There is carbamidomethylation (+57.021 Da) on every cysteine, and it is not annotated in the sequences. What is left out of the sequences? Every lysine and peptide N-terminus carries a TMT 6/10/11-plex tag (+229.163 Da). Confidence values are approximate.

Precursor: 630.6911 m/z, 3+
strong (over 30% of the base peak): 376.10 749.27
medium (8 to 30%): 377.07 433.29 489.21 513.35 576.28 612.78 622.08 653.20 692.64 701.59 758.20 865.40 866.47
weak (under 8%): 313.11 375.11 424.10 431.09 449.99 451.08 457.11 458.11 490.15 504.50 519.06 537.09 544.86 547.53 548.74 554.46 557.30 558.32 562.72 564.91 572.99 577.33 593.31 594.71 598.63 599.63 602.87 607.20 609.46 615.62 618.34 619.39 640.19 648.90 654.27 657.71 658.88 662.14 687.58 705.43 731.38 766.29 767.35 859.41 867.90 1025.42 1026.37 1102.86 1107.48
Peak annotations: 376.10 y(1), 377.07 y(1) isotope, 433.29 b(6) 2+ or y(5) 2+, 457.11 b(2), 458.11 b(2) isotope, 489.21 y(2), 490.15 y(2) isotope, 513.35 b(7) 2+ or y(6) 2+, 558.32 y(3)-H2O, 562.72 y(7) 2+, 576.28 y(3), 577.33 y(3) isotope, 619.39 y(8) 2+, 653.20 b(4), 654.27 b(4) isotope, 657.71 b(9) 2+, 692.64 b(10)-H2O 2+ or b(10)-NH3 2+, 701.59 b(10) 2+, 705.43 y(4), 749.27 b(11)-H2O 2+ or b(5)-NH3, 758.20 b(11) 2+, 766.29 b(5), 865.40 b(6) or y(5)
Call: NIPVLVCCESLK, secure
Chemical formula: C77[13C]8H146N18[15N]2O23S2
Calculated mass: 1889.0520 Da
Bond coverage: 7 of 11
Protein match: Translation initiation factor eIF2B subunit delta (GCD2, P12754)
Protein positions: 500-511
Neutral mass: 1889.051 Da
Stretches of unproven order: N1-I2, P3-V4, V6-C8

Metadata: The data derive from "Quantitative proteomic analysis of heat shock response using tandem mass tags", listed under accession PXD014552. Taxon: Saccharomyces cerevisiae. Sample conditions: run type: fraction series; method: TMT 2-plex, multinotch SPS-MS3, Orbitrap Fusion; fraction: fraction 3. Fragment masses are of low resolution, good to about 0.5 m/z.